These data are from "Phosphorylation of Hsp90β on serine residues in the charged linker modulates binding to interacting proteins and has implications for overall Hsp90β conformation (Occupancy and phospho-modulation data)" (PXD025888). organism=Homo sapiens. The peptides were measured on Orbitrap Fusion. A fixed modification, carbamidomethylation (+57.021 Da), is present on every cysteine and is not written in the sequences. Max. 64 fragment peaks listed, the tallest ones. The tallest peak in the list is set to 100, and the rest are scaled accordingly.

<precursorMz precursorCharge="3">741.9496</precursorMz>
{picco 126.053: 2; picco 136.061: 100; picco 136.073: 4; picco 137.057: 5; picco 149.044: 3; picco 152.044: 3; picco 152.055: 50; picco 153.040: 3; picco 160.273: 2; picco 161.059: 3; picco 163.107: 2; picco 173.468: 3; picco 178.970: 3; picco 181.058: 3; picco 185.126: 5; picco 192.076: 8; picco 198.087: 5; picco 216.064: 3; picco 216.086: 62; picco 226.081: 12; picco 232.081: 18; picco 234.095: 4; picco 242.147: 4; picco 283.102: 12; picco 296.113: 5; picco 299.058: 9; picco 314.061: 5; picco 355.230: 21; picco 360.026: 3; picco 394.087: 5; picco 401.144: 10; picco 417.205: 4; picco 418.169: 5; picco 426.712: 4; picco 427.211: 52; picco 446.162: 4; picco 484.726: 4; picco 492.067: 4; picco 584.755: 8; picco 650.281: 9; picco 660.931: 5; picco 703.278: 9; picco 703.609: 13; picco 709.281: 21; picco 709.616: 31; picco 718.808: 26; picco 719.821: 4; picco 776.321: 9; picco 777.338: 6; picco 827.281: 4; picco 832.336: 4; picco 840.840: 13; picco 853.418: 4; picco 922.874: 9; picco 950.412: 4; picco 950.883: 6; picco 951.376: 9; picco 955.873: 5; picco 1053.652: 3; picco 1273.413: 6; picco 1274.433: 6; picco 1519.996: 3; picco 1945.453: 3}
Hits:
- [Acetyl]-S[Phospho]NGYEDHMAEDCR[Label:13C(6)15N(4)]GDIGR[Label:13C(6)15N(4)] 0.99
Modified residues: acetylation on the N-terminus, phosphorylation on S1, a heavy SILAC label on R13 and a heavy SILAC label on R18; Chemical formula: C71[13C]12H127N20[15N]8O37PS2; Monoisotopic mass: 2222.8261 Da; Error: +0.4 ppm; Share of listed intensity explained: 41%; Backbone bonds with an ion: 11 of 17; Protein: ELAV-like protein 1 (ELAVL1, Q15717); Residues: 2-19; Organism: Homo sapiens; Neutral mass: 2222.827 Da
Peak assignments: 136.073 is immonium Y; 185.126 is y1; 226.081 is b2-H3PO4; 242.147 is y2; 283.102 is b3-H3PO4; 355.230 is y3; 427.211 is y7²⁺; 446.162 is b4-H3PO4; 484.726 is y8²⁺; 584.755 is y10²⁺; 650.281 is y11²⁺; 709.281 is prec-H3PO4³⁺; 709.616 is prec-H3PO4³⁺ 13C; 718.808 is y12²⁺; 776.321 is y13²⁺; 827.281 is b7-H3PO4; 832.336 is y14-NH3²⁺; 840.840 is y14²⁺; 853.418 is y7; 950.883 is y16²⁺; 951.376 is y16²⁺ 13C; 1273.413 is b11-H3PO4; 1274.433 is b11-H3PO4 13C